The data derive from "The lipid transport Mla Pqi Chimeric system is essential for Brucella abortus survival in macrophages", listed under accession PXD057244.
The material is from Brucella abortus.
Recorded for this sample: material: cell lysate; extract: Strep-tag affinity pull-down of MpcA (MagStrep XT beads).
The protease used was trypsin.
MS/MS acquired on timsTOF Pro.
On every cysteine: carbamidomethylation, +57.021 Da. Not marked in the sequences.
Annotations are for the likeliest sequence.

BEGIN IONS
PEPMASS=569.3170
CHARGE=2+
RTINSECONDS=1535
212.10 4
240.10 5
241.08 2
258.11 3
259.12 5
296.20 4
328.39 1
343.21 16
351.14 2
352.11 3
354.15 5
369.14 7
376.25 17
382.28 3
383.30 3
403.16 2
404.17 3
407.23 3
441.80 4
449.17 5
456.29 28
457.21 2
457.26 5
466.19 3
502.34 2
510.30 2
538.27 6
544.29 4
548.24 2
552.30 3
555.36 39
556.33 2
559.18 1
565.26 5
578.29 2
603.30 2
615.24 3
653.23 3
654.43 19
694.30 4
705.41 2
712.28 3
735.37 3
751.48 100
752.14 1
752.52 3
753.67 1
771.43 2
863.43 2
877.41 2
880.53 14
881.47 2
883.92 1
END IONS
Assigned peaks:
* 751.48 = y7
* 555.36 = y5
* 456.29 = y4
* 654.43 = y6
* 376.25 = y7^2
* 343.21 = y3
* 880.53 = y8
* 369.14 = b3-H2O
* 565.26 = b5-H2O
* 240.10 = b2-H2O
* 296.20 = int(PVV)
* 466.19 = b4-H2O
* 258.11 = b2
* 241.08 = b2-NH3
Peptide call: EQEPVVLPAR [very high]
Modifications: none | Elemental formula: C50H84N14O16 | Matched intensity: 70% | Cleavages seen: 6 of 9 | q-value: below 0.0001 | Species: Brucella abortus | Observed mass: 1136.619 Da | Order taken from the database: E1-Q2, P8-R10